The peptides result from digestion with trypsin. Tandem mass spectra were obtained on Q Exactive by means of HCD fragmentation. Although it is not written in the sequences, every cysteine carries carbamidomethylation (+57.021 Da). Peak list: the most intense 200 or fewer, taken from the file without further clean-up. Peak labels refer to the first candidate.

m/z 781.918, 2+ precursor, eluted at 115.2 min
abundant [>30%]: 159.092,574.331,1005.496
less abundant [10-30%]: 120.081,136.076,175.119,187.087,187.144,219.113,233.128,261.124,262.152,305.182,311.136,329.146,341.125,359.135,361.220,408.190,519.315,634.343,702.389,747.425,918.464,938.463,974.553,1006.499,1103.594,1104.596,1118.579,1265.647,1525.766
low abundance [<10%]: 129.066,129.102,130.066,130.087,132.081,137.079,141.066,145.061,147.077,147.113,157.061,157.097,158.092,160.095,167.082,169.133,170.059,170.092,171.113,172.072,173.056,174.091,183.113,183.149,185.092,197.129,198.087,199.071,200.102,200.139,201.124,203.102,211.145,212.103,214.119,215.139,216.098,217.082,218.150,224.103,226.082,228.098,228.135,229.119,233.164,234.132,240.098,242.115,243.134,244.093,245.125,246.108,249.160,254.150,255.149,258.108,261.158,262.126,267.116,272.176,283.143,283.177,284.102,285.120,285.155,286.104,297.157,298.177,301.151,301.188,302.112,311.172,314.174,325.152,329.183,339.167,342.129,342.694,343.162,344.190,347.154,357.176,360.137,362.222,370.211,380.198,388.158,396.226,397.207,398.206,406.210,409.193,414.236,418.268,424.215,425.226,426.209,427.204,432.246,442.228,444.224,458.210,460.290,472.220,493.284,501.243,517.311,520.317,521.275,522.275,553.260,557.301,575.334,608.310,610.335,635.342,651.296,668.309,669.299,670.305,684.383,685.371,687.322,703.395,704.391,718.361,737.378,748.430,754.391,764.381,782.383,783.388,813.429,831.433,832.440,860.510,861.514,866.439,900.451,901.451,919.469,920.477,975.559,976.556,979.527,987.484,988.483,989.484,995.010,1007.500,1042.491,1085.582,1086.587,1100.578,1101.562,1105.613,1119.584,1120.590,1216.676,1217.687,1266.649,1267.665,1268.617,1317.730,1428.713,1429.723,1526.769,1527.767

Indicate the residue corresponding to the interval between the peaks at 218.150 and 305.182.
The step is 87.032; serine (S) has residue mass 87.032 and matches it.

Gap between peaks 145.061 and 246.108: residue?
The separation is 101.047, consistent with threonine (T) at residue mass 101.048.

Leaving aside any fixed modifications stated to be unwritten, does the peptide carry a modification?
None to report.

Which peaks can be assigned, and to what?
y1: 147.113
y2: 218.150
y3: 305.182
y4: 418.268
y5: 519.315
y6: 634.343
y7: 747.425
y8: 860.510
y9: 974.553
y10: 1103.594
y11: 1216.676
y12: 1317.730
b2: 145.061
b3: 246.108
b4: 347.154
y1-18: 129.102
y1-17: 130.087
y2-18: 200.139
y2-17: 201.124
y10-18: 1085.582
b3-18: 228.098
b4-18: 329.146
b5-18: 442.228
y5 iso1: 520.317
y6 iso1: 635.342
y7 iso1: 748.430
y8 iso1: 861.514
y9 iso1: 975.559
y9 iso2: 976.556
y10-18 iso1: 1086.587
y10 iso1: 1104.596
y11 iso1: 1217.687

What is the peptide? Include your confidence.
SGTTLENILDTLSAK (prob. 99%)

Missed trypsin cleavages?
None were missed.

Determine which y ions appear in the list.
y1, y2, y3, y4, y5, y6, y7, y8, y9, y10, y11 and y12.

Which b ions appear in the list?
b2, b3 and b4.